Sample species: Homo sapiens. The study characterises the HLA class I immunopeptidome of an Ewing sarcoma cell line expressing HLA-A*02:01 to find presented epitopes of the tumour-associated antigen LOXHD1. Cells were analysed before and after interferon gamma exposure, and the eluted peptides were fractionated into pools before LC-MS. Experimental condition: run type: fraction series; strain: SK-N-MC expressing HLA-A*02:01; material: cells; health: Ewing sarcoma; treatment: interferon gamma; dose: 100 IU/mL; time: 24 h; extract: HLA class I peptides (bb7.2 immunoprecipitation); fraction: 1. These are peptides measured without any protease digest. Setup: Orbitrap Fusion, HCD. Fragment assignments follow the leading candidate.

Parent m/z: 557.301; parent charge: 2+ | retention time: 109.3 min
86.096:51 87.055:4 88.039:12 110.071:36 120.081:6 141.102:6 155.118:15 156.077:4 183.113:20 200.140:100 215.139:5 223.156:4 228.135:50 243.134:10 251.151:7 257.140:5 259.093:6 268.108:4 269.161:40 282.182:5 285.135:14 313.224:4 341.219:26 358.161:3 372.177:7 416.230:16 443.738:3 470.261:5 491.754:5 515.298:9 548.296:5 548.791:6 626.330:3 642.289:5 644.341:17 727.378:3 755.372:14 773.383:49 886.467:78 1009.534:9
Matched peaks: 200.14 is a2, 886.47 is y7, 86.10 is imm(L/I), 228.14 is b2, 773.38 is y6, 269.16 is y2, 110.07 is imm(H), 341.22 is b3, 644.34 is y5, 416.23 is y3, 755.37 is y6-H2O, 285.14 is int FH, 243.13 is int LE, 515.30 is y4, 372.18 is int LEE, 251.15 is y2-H2O, 259.09 is int EE, 548.79 is precursor-NH3 2+, 120.08 is imm(F), 491.75 is b8 2+, 470.26 is b4, 215.14 is int LE-CO, 257.14 is int FH-CO, 548.30 is precursor-H2O 2+, 313.22 is a3, 87.06 is a1, 358.16 is int EEV, 626.33 is y5-H2O, 443.74 is y7 2+
Best match: NLLEEVFHL (prob. 0.99)
Theoretical neutral mass: 1112.5866 Da | Bond coverage: 7 of 8 | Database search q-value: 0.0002 | Taxon: Homo sapiens